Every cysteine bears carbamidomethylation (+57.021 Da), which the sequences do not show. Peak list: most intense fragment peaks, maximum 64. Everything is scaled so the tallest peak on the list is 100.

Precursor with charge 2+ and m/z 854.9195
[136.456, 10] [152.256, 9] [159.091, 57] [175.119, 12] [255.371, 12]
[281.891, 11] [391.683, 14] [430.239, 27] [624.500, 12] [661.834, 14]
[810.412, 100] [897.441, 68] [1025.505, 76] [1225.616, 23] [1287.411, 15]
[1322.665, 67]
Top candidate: EAWPSLGASPPADSPAR - high, 90%
Error: +1.6 ppm | Matched intensity: 84% | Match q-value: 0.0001 | From protein: CCR4-NOT transcription complex subunit 4 (LOC113498099, A0A7E5VZN5) | Location: 325-341 | Protein's organism: Trichoplusia ni | Order taken from the database: E1-W3, S5-L6, G7-A8, P10-D13, S14-A16
Identified fragments: 159.091: immonium W; 175.119: y1+; 430.239: y4+; 661.834: y14++; 810.412: y8+; 897.441: y9+; 1025.505: y11+; 1225.616: y13+; 1322.665: y14+

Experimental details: The study's record names Spodoptera frugiperda and Trichoplusia ni. The sample: strain: High Five; material: cells; extract: tryptic peptides, high pH reversed-phase prefractionated; method: MaxQuant Andromeda peak list, HCD FTMS. Protease for the digest: trypsin. These are deconvoluted peaks, so an ion of higher charge, the precursor included, can appear at its 1+ m/z.